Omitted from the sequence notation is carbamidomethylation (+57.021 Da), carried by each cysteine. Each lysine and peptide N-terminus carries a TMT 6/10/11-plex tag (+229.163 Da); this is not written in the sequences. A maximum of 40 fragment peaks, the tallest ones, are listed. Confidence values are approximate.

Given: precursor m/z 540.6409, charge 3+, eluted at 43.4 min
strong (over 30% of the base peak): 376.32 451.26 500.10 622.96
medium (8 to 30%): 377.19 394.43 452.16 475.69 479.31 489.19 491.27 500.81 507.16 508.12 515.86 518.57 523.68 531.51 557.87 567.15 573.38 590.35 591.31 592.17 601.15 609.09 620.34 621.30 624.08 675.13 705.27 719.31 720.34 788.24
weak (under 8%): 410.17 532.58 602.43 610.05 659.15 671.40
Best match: DAQMLIEDVK - 0.99
Modified residues: only the fixed ones
Matched intensity: 48%
Bonds covered: 3 of 9
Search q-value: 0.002
Source protein: Transcription elongation factor SPT6 (SUPT6H, Q7KZ85)
Location: 856-865
Residues whose order the peaks leave open: D1-I6, D8-V9
Ions assigned:
376.32 → y1 +K
590.35 → y3 +DV
719.31 → y4 +E
451.26 → b6²⁺
515.86 → b7²⁺ +E
622.96 → b9²⁺ +DV
573.38 → b8²⁺ or y3-NH3
377.19 → y1 isotope
591.31 → y3 isotope
720.34 → y4 isotope

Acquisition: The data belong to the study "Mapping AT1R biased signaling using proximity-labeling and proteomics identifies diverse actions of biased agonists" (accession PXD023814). The biological material was derived from Homo sapiens. Experimental condition: material: cells (streptavidin-enriched proximity-labeled proteins); genotype: doxycycline-inducible AT1R-APEX overexpression; extract: biotin-streptavidin enrichment; method: TMT multiplexed labeling, Orbitrap. Proteolysis was carried out with trypsin. Fragmentation mode: CID. The fragment scans are low resolution (about ±0.5 m/z).